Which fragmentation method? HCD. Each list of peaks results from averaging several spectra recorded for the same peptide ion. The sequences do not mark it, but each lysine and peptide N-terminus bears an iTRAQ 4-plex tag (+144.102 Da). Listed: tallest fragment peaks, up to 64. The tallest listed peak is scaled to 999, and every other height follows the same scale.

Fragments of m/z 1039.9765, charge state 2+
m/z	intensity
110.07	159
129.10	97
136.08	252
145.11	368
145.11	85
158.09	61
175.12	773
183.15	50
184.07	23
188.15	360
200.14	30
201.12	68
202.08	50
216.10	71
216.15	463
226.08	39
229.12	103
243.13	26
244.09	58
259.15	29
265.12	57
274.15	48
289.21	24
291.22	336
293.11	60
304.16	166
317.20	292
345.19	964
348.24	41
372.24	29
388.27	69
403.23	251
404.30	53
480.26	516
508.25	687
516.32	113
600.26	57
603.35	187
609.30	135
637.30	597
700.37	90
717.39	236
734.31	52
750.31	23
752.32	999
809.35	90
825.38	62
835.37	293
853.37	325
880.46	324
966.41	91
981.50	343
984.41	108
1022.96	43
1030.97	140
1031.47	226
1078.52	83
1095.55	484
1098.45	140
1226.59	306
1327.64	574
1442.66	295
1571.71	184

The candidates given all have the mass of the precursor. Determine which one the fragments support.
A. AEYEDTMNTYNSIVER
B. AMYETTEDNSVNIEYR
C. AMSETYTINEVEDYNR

A - AEYEDTMNTYNSIVER. Matched b and y ions by option: 21 for A, 3 for B and 2 for C.

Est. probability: 0.99
Peak annotations:
imm. Y	136.08
whole tag	145.11
y1-NH3+	158.09
y1+	175.12
int NS-H2O	184.07
a1+	188.15
int SI	201.12
int NS	202.08
int NT	216.10
b1+	216.15
int VE	229.12
int TY	265.12
int EY	293.11
y2+	304.16
a2+	317.20
b2+	345.19
y3+	403.23
a3+	480.26
b3+	508.25
y4+	516.32
y5+	603.35
a4+	609.30
b4+	637.30
y6-NH3+	700.37
y6+	717.39
b5-H2O+	734.31
b5+	752.32
a6+	825.38
b6-H2O+	835.37
b6+	853.37
y7+	880.46
b7-H2O+	966.41
y8+	981.50
b7+	984.41
prec-H2O++	1030.97
prec-NH3++	1031.47
y9-NH3+	1078.52
y9+	1095.55
b8+	1098.45
y10+	1226.59
y11+	1327.64
y12+	1442.66
y13+	1571.71